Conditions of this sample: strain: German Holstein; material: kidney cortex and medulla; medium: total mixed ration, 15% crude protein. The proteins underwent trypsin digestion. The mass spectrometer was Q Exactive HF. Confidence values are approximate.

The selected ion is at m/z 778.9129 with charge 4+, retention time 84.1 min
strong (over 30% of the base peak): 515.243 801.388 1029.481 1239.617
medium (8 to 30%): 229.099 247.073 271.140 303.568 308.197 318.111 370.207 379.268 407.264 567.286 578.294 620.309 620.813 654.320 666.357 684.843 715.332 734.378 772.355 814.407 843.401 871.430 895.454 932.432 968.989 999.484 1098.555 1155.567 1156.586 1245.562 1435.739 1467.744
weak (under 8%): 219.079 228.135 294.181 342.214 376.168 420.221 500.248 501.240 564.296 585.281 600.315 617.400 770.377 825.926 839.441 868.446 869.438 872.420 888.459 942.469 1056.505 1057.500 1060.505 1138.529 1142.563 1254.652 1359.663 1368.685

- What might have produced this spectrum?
  YSHLVDVGQVGVNVPIPVPLPMFSFTGSR
Assignment confidence: 0.99

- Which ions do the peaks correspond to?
  228.135: internal QV; 229.099: internal PM; 271.140: internal GVN; 294.181: internal PVP; 308.197: internal PIP; 370.207: internal VGVN; 376.168: internal PMF; 407.264: internal VPIP; 420.221: y(4); 500.248: b(9)^2+; 501.240: b(4); 515.243: y(9)^2+; 567.286: y(5); 578.294: b(11)^2+; 600.315: b(5); 617.400: internal PIPVPL; 620.309: y(11)^2+; 620.813: y(11)^2+ M+1; 654.320: y(6); 684.843: b(13)^2+; 715.332: b(6); 734.378: b(14)^2+; 801.388: y(7); 814.407: b(7); 839.441: b(16)^2+; 871.430: b(8); 932.432: y(8); 999.484: b(9); 1029.481: y(9); 1098.555: b(10); 1142.563: y(10); 1155.567: b(11); 1239.617: y(11); 1254.652: b(12); 1368.685: b(13); 1435.739: y(13); 1467.744: b(14)

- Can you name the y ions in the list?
  y4, y5, y6, y7, y8, y9, y10, y11 and y13.

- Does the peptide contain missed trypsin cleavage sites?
  The peptide contains none.